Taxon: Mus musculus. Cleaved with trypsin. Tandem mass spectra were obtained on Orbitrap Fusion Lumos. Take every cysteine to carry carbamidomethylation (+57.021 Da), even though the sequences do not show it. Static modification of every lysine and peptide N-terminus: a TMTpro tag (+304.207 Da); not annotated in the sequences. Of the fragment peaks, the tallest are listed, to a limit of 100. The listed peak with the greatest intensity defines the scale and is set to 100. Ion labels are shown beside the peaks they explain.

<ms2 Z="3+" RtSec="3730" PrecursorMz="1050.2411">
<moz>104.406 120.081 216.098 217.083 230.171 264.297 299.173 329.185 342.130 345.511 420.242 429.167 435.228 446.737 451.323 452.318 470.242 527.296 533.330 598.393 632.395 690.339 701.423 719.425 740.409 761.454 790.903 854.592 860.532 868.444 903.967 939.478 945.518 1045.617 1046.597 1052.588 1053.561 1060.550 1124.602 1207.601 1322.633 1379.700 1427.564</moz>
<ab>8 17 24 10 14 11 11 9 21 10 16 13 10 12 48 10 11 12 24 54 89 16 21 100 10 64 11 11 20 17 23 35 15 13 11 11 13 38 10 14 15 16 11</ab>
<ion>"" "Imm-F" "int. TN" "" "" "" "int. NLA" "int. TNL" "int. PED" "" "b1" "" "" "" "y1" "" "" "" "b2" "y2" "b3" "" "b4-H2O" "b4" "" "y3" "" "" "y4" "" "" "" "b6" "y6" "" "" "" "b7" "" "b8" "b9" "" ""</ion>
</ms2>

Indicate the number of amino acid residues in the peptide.
The peptide has 23 residues.

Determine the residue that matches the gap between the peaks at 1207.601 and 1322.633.
Gap: 115.032 | Match: aspartate (D) | Residue mass: 115.027

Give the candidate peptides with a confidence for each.
1. DLVSPEDFDGVTNLALINAVYFK (high)

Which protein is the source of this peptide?
Neuroserpin (Serpini1, O35684), residues 165 to 187.

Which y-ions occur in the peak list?
y1, y2, y3, y4 and y6.